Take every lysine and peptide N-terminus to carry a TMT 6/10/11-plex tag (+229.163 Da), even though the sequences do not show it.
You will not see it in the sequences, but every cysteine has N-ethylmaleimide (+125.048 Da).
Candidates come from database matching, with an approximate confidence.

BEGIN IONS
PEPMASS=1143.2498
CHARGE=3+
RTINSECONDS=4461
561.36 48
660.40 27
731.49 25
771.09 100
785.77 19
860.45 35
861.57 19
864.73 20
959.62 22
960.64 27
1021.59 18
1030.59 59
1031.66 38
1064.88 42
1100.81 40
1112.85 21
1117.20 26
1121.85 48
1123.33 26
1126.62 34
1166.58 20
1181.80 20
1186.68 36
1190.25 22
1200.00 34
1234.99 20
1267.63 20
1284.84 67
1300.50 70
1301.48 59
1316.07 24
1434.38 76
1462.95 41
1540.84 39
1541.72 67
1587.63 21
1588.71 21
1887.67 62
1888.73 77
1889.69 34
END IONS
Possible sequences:
#1 TAYSCYGTVSSLNGEPEQGVAVEAVGQK: fairly confident, 90%
Modifications: only the fixed ones | Chemical formula: C143[13C]8H237N35[15N]2O51S | Calculated monoisotopic mass: 3426.7019 Da | Explained intensity: 62% | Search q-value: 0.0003 | Protein: BOS complex subunit NOMO1 (Nomo1, Q6GQT9) | Organism: Mus musculus | Precursor neutral mass: 3426.728 Da | Stretches of unproven order: T1-V9, S10-L12, N13-E15, P16-Q18, G19-V20, Q27-K28
Marked peaks:
* 561.36 = y3
* 660.40 = y4
* 731.49 = y5
* 771.09 = y13²⁺
* 860.45 = y6
* 861.57 = y6 isotope
* 959.62 = y7
* 1030.59 = y8
* 1031.66 = y8 isotope
* 1064.88 = y19²⁺
* 1121.85 = b18²⁺
* 1186.68 = y10
* 1200.00 = b20²⁺
* 1234.99 = b21²⁺
* 1284.84 = b22²⁺
* 1300.50 = b9
* 1301.48 = b9 isotope
* 1434.38 = b25²⁺
* 1462.95 = b26²⁺
* 1540.84 = y13
* 1587.63 = b12
* 1588.71 = b12 isotope

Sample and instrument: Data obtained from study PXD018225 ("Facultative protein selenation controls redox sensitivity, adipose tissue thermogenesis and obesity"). Origin (species): Mus musculus. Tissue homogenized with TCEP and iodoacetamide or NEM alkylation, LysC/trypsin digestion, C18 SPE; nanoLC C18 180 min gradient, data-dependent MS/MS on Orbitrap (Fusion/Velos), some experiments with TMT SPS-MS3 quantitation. For digestion, trypsin was used. The peptide ions were fragmented by CID; the mass spectrometer was LTQ Orbitrap Velos. The fragment scans are low resolution (about ±0.5 m/z).